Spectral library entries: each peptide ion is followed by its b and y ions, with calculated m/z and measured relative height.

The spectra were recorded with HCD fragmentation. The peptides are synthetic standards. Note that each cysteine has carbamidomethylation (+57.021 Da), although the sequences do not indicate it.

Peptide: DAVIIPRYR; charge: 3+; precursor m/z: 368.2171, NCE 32
[175.12] 569 = y1;
[187.07] 220 = b2;
[286.14] 40 = b3;
[296.17] 490 = y4++;
[338.18] 110 = y2;
[352.71] 430 = y5++;
[409.26] 999 = y6++;
[458.79] 669 = y7++;
[494.31] 40 = y8++;
[591.34] 500 = y4;
[704.42] 120 = y5;
[817.50] 50 = y6

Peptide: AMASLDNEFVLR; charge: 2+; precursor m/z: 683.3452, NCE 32
[175.12] 320 = y1;
[203.08] 939 = b2;
[274.12] 160 = b3;
[288.20] 160 = y2;
[361.15] 80 = b4;
[387.27] 100 = y3;
[474.24] 20 = b5;
[503.27] 20 = y8++;
[534.34] 220 = y4;
[546.79] 30 = y9++;
[582.31] 30 = y10++;
[589.27] 10 = b6;
[663.38] 110 = y5;
[777.43] 430 = y6;
[892.45] 999 = y7;
[1005.54] 380 = y8;
[1092.57] 509 = y9;
[1163.61] 549 = y10

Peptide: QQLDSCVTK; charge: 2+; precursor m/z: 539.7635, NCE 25
[147.11] 150 = y1;
[248.16] 310 = y2;
[257.12] 160 = b2;
[347.23] 80 = y3;
[370.21] 30 = b3;
[411.70] 220 = y7++;
[475.73] 20 = y8++;
[485.24] 10 = b4;
[507.26] 180 = y4;
[594.29] 569 = y5;
[709.32] 999 = y6;
[822.40] 849 = y7;
[932.41] 20 = b8;
[950.46] 30 = y8

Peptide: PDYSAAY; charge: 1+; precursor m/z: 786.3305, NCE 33
[182.08] 50 = y1;
[213.09] 999 = b2;
[253.12] 70 = y2;
[376.15] 470 = b3;
[463.18] 290 = b4;
[534.22] 220 = b5;
[605.26] 120 = b6

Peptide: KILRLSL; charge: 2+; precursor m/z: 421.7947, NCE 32
[132.10] 60 = y1;
[219.13] 30 = y2;
[242.19] 20 = b2;
[356.25] 10 = b6++;
[488.32] 150 = y4;
[511.37] 20 = b4;
[601.40] 999 = y5;
[711.49] 10 = b6;
[714.49] 909 = y6

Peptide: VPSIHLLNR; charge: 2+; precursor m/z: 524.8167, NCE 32
[175.12] 30 = y1;
[197.13] 50 = b2;
[284.16] 50 = b3;
[289.16] 30 = y2;
[326.70] 130 = y5++;
[383.24] 60 = y6++;
[397.24] 20 = b4;
[402.25] 80 = y3;
[426.76] 100 = y7++;
[475.28] 999 = y8++;
[515.33] 150 = y4;
[534.30] 20 = b5;
[652.39] 300 = y5;
[765.47] 70 = y6;
[852.51] 220 = y7;
[949.56] 80 = y8

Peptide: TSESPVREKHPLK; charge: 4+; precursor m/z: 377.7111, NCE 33
[147.11] 470 = y1;
[179.13] 180 = y3++;
[189.09] 999 = b2;
[247.66] 90 = y4++;
[260.20] 260 = y2;
[303.19] 10 = y7+++;
[311.71] 20 = y5++;
[336.21] 30 = y8+++;
[357.25] 869 = y3;
[368.56] 150 = y9+++;
[397.57] 80 = y10+++;
[454.28] 60 = y7++;
[494.31] 80 = y4;
[503.81] 70 = y8++;
[507.76] 50 = b9++;
[552.34] 440 = y9++;
[595.85] 669 = y10++;
[622.40] 20 = y5;
[660.38] 90 = y11++;
[907.55] 10 = y7;
[1014.52] 10 = b9

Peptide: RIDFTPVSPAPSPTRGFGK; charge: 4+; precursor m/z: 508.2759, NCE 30
[147.11] 40 = y1;
[204.13] 30 = y2;
[316.18] 10 = y9+++;
[317.17] 50 = b5++;
[365.70] 80 = b6++;
[372.20] 140 = y11+++;
[381.72] 120 = y7++;
[385.22] 220 = b3;
[401.22] 60 = y12+++;
[425.23] 50 = y8++;
[458.75] 50 = b8++;
[466.59] 70 = y14+++;
[473.76] 999 = y9++;
[509.28] 300 = y10++;
[532.29] 330 = b4;
[557.80] 490 = y11++;
[591.32] 10 = b11++;
[601.32] 709 = y12++;
[633.34] 869 = b5;
[650.85] 60 = y13++;
[699.38] 130 = y14++;
[762.43] 220 = y7;
[829.46] 170 = b7;
[849.46] 100 = y8;
[916.49] 90 = b8;
[946.51] 460 = y9;
[1017.55] 80 = y10;
[1114.60] 40 = y11;
[1201.63] 30 = y12

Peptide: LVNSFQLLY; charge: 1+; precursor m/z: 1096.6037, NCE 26
[213.16] 30 = b2;
[295.17] 40 = y2;
[327.20] 80 = b3;
[408.25] 20 = y3;
[414.23] 120 = b4;
[536.31] 200 = y4;
[561.30] 160 = b5;
[683.38] 40 = y5;
[689.36] 609 = b6;
[802.45] 999 = b7;
[884.45] 40 = y7;
[915.53] 500 = b8

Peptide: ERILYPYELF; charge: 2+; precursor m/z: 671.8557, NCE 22
[166.09] 380 = y1;
[279.17] 669 = y2;
[286.15] 20 = b2;
[386.72] 160 = b6++;
[399.24] 20 = b3;
[408.21] 70 = y3;
[468.25] 100 = b7++;
[512.32] 210 = b4;
[532.77] 999 = b8++;
[589.32] 480 = b9++;
[668.33] 400 = y5;
[675.38] 759 = b5;
[772.44] 10 = b6;
[831.39] 70 = y6;
[935.50] 150 = b7;
[1064.54] 839 = b8;
[1177.63] 190 = b9

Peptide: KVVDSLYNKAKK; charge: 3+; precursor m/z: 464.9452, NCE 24
[147.11] 190 = y1;
[228.17] 50 = b2;
[237.67] 10 = y4++;
[275.21] 30 = y2;
[294.70] 30 = y5++;
[327.24] 30 = b3;
[346.24] 60 = y3;
[376.23] 90 = y6++;
[442.27] 90 = b4;
[474.34] 70 = y4;
[476.28] 240 = y8++;
[529.30] 90 = b5;
[533.80] 110 = y9++;
[559.81] 50 = b10++;
[583.33] 789 = y10++;
[623.86] 330 = b11++;
[632.87] 999 = y11++;
[642.38] 150 = b6;
[751.45] 100 = y6;
[805.45] 50 = b7;
[919.49] 20 = b8;
[1066.59] 30 = y9;
[1118.62] 30 = b10

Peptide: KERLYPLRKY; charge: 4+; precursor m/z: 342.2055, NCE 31
[182.08] 241 = y1;
[310.18] 103 = y2;
[338.71] 723 = y5++;
[345.70] 69 = b5++;
[352.88] 69 = b8+++;
[370.23] 138 = y8+++;
[413.24] 999 = y9+++;
[420.24] 34 = y6++;
[450.77] 34 = b7++;
[466.28] 310 = y3;
[528.82] 413 = b8++;
[579.36] 482 = y4;
[676.41] 861 = y5